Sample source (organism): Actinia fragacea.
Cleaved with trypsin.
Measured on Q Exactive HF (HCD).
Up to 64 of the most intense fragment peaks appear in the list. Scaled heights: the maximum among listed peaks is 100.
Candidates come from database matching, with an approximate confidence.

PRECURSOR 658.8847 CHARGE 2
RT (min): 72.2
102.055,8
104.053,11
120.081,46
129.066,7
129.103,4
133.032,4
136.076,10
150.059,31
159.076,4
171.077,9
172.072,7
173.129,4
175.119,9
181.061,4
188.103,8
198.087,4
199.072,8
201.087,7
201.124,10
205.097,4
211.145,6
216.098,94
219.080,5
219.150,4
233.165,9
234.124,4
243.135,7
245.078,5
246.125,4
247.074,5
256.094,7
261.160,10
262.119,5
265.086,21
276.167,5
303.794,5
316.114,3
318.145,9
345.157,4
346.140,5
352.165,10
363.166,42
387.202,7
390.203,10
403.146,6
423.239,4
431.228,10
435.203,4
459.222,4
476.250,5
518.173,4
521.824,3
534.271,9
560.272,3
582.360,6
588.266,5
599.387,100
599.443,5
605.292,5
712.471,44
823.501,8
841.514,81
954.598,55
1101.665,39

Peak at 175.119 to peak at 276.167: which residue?
A gap of 101.048 fits threonine (T), residue mass 101.048.

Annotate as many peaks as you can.
175.119: y1 +R
276.167: y2 +T
599.387: y5 +PII
712.471: y6 +I
841.514: y7 +E
954.598: y8 +L
1101.665: y9 +F
216.098: b2 +TN
363.166: b3 +F
476.250: b4 +L
605.292: b5 +E
582.360: y5-NH3
823.501: y7-H2O
198.087: b2-H2O
199.072: b2-NH3
345.157: b3-H2O
346.140: b3-NH3
459.222: b4-NH3
588.266: b5-NH3
188.103: a2
211.145: int. IP
233.165: int. FL-CO
234.124: int. NF-CO
243.135: int. LE
261.160: int. FL
262.119: int. NF
390.203: int. FLE
102.055: imm E
120.081: imm F

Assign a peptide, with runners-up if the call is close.
1) TNFLEIPIITR (confident, 99%)

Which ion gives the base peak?
m/z: 599.387 | Ion: y5 | Description: the last 5 residues (PIITR), charge 1+

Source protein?
Hemocytin-like (LOC116295340, A0A6P8I2A7, Actinia tenebrosa), residues 139 to 149.

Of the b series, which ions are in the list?
b2, b3, b4 and b5.

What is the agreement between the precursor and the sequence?
Theoretical m/z = 658.8823, thus error = +3.7 ppm.